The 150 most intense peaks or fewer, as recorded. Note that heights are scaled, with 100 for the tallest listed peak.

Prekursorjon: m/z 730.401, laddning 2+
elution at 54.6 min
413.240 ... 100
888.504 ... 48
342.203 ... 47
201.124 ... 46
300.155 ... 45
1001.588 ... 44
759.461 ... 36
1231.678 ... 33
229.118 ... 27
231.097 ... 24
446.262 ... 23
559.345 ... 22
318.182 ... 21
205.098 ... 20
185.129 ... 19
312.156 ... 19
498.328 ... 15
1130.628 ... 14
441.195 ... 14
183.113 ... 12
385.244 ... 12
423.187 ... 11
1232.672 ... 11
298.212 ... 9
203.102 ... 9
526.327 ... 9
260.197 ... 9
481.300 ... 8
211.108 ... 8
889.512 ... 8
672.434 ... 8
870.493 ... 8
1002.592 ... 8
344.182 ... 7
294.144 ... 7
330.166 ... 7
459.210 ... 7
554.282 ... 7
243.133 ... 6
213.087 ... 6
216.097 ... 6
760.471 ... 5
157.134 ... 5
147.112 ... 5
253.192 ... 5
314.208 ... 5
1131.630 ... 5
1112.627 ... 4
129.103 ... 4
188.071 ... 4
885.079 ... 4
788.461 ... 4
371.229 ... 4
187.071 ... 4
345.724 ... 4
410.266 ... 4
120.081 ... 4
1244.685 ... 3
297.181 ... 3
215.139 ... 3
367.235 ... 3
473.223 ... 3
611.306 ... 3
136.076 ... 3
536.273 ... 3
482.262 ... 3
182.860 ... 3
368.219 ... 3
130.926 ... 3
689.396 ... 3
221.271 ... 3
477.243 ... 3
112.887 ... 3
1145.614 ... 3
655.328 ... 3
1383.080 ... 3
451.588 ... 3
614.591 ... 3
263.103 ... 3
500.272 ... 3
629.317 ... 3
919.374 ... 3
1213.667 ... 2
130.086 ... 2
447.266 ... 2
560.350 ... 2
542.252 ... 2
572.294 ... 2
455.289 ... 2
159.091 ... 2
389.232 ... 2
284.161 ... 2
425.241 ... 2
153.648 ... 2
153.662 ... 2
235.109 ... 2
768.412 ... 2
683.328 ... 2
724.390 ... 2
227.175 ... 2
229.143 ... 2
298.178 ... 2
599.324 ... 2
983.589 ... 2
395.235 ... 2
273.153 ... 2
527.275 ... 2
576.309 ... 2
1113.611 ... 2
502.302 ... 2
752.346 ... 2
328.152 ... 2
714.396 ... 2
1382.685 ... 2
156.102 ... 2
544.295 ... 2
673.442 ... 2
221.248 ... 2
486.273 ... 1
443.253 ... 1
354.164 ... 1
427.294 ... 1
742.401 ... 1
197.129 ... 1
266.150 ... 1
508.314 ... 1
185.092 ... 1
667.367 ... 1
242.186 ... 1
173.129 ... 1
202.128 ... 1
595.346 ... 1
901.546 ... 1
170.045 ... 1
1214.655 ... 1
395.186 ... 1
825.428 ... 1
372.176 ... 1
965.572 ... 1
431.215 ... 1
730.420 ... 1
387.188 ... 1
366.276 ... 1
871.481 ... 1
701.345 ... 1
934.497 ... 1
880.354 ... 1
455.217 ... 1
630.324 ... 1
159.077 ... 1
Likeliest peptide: EVTELESILGELK
Confidence: 99%
Matched intensity: 64%
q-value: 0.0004
Source protein: Nuclear cap-binding protein complex subunit 1 (STO1, P34160)
Protein positions: 609-621
Species: Saccharomyces cerevisiae
Measured neutral mass: 1458.787 Da
Order not fixed by the main ion series: E1-V2, G10-E11
Fragment assignments: [(147.11, "y1 +K"), (260.20, "y2 +L"), (446.26, "y4 +GE"), (559.35, "y5 +L"), (672.43, "y6 +I"), (759.46, "y7 +S"), (888.50, "y8 +E"), (1001.59, "y9 +L"), (1130.63, "y10 +E"), (1231.68, "y11 +T"), (229.12, "b2 +EV"), (330.17, "b3 +T"), (459.21, "b4 +E"), (572.29, "b5 +L"), (129.10, "y1-H2O"), (130.09, "y1-NH3"), (242.19, "y2-H2O"), (371.23, "y3-H2O"), (870.49, "y8-H2O"), (871.48, "y8-NH3"), (1112.63, "y10-H2O"), (1113.61, "y10-NH3"), (1213.67, "y11-H2O"), (1214.66, "y11-NH3"), (211.11, "b2-H2O"), (312.16, "b3-H2O"), (441.20, "b4-H2O"), (554.28, "b5-H2O"), (683.33, "b6-H2O"), (201.12, "a2"), (431.22, "a4"), (544.30, "a5"), (159.08, "int GE-CO"), (187.07, "int GE"), (203.10, "int TE-CO"), (213.09, "int TE-H2O"), (215.14, "int EL-CO"), (227.18, "int IL"), (231.10, "int TE"), (243.13, "int EL"), (300.16, "int LGE"), (314.21, "int SIL"), (344.18, "int TEL"), (354.16, "int ELE-H2O"), (372.18, "int ELE"), (413.24, "int ILGE"), (443.25, "int VTEL"), (473.22, "int TELE"), (202.13, "a2 13C"), (447.27, "y4 13C"), (560.35, "y5 13C"), (673.44, "y6 13C"), (760.47, "y7 13C"), (889.51, "y8 13C"), (1002.59, "y9 13C"), (1131.63, "y10 13C"), (1232.67, "y11 13C")]

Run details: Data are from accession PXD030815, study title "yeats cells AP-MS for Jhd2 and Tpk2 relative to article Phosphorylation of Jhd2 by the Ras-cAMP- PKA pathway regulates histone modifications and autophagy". In terms of species, the sample is from Saccharomyces cerevisiae. The proteins had been digested by trypsin. Fragment spectra were generated by HCD and measured on Q Exactive HF.